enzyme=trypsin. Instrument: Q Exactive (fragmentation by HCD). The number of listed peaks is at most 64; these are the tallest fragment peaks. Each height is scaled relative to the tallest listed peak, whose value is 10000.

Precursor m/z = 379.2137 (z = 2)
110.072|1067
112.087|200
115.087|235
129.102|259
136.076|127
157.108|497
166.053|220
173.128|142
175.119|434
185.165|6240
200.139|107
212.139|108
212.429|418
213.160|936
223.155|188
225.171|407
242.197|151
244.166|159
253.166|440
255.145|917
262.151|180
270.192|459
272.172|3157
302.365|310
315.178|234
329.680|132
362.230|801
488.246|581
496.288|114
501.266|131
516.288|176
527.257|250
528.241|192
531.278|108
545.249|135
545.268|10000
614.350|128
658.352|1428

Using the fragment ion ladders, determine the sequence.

With m/z 379.2137 and charge 2+, the precursor has a neutral mass of 756.413 Da.

y ions, from the C-terminus, starting at water plus a proton (19.018):
y1 175.119: +156.101 = R
y2 272.172: +97.053 = P
y4 488.246: +216.074 = possibly D + T, or E + S (order not shown)
y5 545.268: +57.022 = G
y6 658.352: +113.084 = L/I
How far from the last y ion to MH+? 99.07 = V

These steps get as far as VLG{216.074}PR, leaving the gaps open. Each L may be isoleucine.

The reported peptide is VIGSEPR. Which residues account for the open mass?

216.074 Da is SE, whose residues add up to 216.075.
The whole peptide comes to 756.413 Da, against 756.413 measured.

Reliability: high
Fragment assignments: 175.119 y1, 272.172 y2, 488.246 y4, 545.268 y5, 658.352 y6, 329.680 y6^2+, 213.160 b2, 157.108 y1-H2O, 255.145 y2-NH3, 527.257 y5-H2O, 528.241 y5-NH3, 185.165 a2, 112.087 immonium R-NH3